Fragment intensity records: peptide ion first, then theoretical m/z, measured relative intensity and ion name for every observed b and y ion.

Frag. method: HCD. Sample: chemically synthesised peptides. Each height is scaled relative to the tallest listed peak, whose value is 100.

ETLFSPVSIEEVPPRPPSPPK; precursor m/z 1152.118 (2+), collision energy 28
#1 ion 231.098: 1.0 = b2
#2 ion 341.218: 10.0 = y3
#3 ion 344.182: 4.0 = b3
#4 ion 491.250: 3.0 = b4
#5 ion 578.282: 4.0 = b5
#6 ion 622.356: 5.0 = y6
#7 ion 765.420: 1.0 = y14(2+)
#8 ion 774.403: 3.0 = b7
#9 ion 841.443: 2.0 = b15(2+)
#10 ion 861.435: 2.0 = b8
#11 ion 863.480: 11.0 = y16(2+)
#12 ion 875.510: 5.0 = y8
#13 ion 906.996: 5.0 = y17(2+)
#14 ion 938.496: 2.0 = b17(2+)
#15 ion 972.562: 100.0 = y9
#16 ion 980.531: 3.0 = y18(2+)
#17 ion 1071.631: 8.0 = y10
#18 ion 1103.562: 1.0 = b10
#19 ion 1200.674: 6.0 = y11
#20 ion 1232.604: 3.0 = b11
#21 ion 1329.716: 13.0 = y12
#22 ion 1331.673: 7.0 = b12
#23 ion 1442.800: 4.0 = y13
#24 ion 1529.832: 7.0 = y14
#25 ion 1725.953: 7.0 = y16
#26 ion 1812.985: 2.0 = y17

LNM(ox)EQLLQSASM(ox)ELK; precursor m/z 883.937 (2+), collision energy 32
#1 ion 147.113: 16.0 = y1
#2 ion 228.134: 35.0 = b2
#3 ion 260.197: 19.0 = y2
#4 ion 375.170: 38.0 = b3
#5 ion 389.239: 12.0 = y3
#6 ion 504.212: 28.0 = b4
#7 ion 536.275: 16.0 = y4
#8 ion 623.307: 40.0 = y5
#9 ion 632.271: 37.0 = b5
#10 ion 694.344: 32.0 = y6
#11 ion 745.355: 29.0 = b6
#12 ion 770.373: 3.0 = y13(2+)
#13 ion 781.376: 100.0 = y7
#14 ion 858.439: 10.0 = b7
#15 ion 909.435: 80.0 = y8
#16 ion 986.498: 4.0 = b8
#17 ion 1022.519: 100.0 = y9
#18 ion 1135.603: 56.0 = y10
#19 ion 1263.661: 24.0 = y11
#20 ion 1392.704: 26.0 = y12
#21 ion 1539.739: 3.0 = y13

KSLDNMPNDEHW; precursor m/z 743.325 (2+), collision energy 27
#1 ion 205.097: 10.0 = y1
#2 ion 216.134: 10.0 = b2
#3 ion 329.218: 9.0 = b3
#4 ion 342.156: 55.0 = y2
#5 ion 444.245: 35.0 = b4
#6 ion 471.199: 32.0 = y3
#7 ion 508.229: 2.0 = b9(2+)
#8 ion 558.288: 5.0 = b5
#9 ion 586.226: 6.0 = y4
#10 ion 641.280: 100.0 = b11(2+)
#11 ion 679.278: 1.0 = y11(2+)
#12 ion 689.329: 35.0 = b6
#13 ion 700.269: 6.0 = y5
#14 ion 786.381: 2.0 = b7
#15 ion 797.321: 93.0 = y6
#16 ion 900.424: 4.0 = b8
#17 ion 928.362: 16.0 = y7
#18 ion 1015.451: 29.0 = b9
#19 ion 1042.405: 20.0 = y8
#20 ion 1144.494: 41.0 = b10
#21 ion 1157.432: 14.0 = y9
#22 ion 1270.516: 9.0 = y10
#23 ion 1281.553: 5.0 = b11
#24 ion 1357.548: 12.0 = y11

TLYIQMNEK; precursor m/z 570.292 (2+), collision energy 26
#1 ion 147.113: 2.0 = y1
#2 ion 215.139: 39.0 = b2
#3 ion 276.155: 1.0 = y2
#4 ion 378.202: 16.0 = b3
#5 ion 390.198: 5.0 = y3
#6 ion 463.226: 12.0 = y7(2+)
#7 ion 491.286: 2.0 = b4
#8 ion 519.768: 2.0 = y8(2+)
#9 ion 521.239: 11.0 = y4
#10 ion 649.297: 34.0 = y5
#11 ion 762.381: 37.0 = y6
#12 ion 925.445: 100.0 = y7
#13 ion 1038.529: 2.0 = y8

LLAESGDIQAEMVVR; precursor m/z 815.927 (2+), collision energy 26
#1 ion 175.119: 26.0 = y1
#2 ion 227.175: 77.0 = b2
#3 ion 274.187: 29.0 = y2
#4 ion 298.213: 33.0 = b3
#5 ion 373.256: 8.0 = y3
#6 ion 427.255: 15.0 = b4
#7 ion 504.296: 14.0 = y4
#8 ion 633.339: 13.0 = y5
#9 ion 686.336: 25.0 = b7
#10 ion 702.843: 36.0 = y13(2+)
#11 ion 704.376: 46.0 = y6
#12 ion 799.420: 11.0 = b8
#13 ion 832.435: 84.0 = y7
#14 ion 945.519: 26.0 = y8
#15 ion 1060.546: 14.0 = y9
#16 ion 1117.567: 50.0 = y10
#17 ion 1204.599: 100.0 = y11
#18 ion 1333.642: 24.0 = y12
#19 ion 1404.679: 51.0 = y13

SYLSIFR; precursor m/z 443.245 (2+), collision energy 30
#1 ion 175.119: 9.0 = y1
#2 ion 251.103: 30.0 = b2
#3 ion 322.187: 6.0 = y2
#4 ion 364.187: 2.0 = b3
#5 ion 435.271: 10.0 = y3
#6 ion 522.303: 70.0 = y4
#7 ion 635.388: 100.0 = y5
#8 ion 798.451: 3.0 = y6